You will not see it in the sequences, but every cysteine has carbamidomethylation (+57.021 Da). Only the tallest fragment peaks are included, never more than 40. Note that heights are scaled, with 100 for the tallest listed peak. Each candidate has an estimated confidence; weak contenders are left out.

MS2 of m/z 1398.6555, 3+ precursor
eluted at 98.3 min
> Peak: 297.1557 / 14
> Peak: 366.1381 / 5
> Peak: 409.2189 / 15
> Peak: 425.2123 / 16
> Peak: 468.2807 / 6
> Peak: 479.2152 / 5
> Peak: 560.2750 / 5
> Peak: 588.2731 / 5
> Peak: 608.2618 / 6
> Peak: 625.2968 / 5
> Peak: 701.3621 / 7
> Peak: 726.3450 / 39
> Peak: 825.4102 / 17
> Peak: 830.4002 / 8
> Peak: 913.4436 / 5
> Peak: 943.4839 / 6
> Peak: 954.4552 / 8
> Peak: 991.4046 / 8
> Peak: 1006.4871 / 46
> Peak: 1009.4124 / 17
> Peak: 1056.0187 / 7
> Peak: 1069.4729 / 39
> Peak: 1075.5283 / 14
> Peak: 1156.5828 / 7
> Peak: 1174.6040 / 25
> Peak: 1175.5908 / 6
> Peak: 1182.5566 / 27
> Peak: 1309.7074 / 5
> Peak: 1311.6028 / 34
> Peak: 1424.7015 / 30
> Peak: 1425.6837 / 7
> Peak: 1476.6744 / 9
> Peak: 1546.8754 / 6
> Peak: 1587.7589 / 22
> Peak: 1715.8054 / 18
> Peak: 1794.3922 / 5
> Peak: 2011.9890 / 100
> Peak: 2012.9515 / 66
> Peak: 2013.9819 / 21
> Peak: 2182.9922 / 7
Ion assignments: 409.22 [y3 +SFR] | 625.30 [y5 +TD] | 726.35 [y6 +T] | 825.41 [y7 +V] | 954.46 [y8 +E] | 1069.47 [y9 +D] | 1182.56 [y10 +I] | 1311.60 [y11 +E] | 1424.70 [y12 +L] | 1587.76 [y13 +Y] | 1715.81 [y14 +Q] | 2011.99 [y17 +PAQ] | 1006.49 [y17^2] | 1056.02 [y18^2 +V] | 479.22 [b4] | 608.26 [b5 +E] | 1009.41 [b9] | 1476.67 [b14] | 2182.99 [b20] | 913.44 [y15-H2O^2] | 991.40 [b9-H2O] | 297.16 [int(PAQ)] | 425.21 [int(PAQQ)] | 468.28 [int(PLTGV)] | 701.36 [int(PAQQYL)]
Best candidate: SIYDEGQSEPLTGVFTTEEVPAQQYLEIDEVTTDSFR
Match probability: 90%
Also possible: nothing close
Calculated monoisotopic mass: 4192.9488 Da
Precursor mass error: -1.0 ppm
Explained intensity: 73%
Bonds covered: 17 of 36
Protein match: Collagen alpha-1(XIV) chain (COL14A1, Q05707)
Position in protein: 605-641
Residues whose order the peaks leave open: S1-D4, G6-E9, P10-V14, F15-E19, P21-Q23, T33-D34, S35-R37

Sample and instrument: organism=Homo sapiens. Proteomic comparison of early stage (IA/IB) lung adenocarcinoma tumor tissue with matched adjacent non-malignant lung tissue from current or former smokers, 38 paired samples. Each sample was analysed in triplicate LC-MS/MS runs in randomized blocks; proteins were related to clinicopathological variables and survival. MS2 fragmentation method: HCD.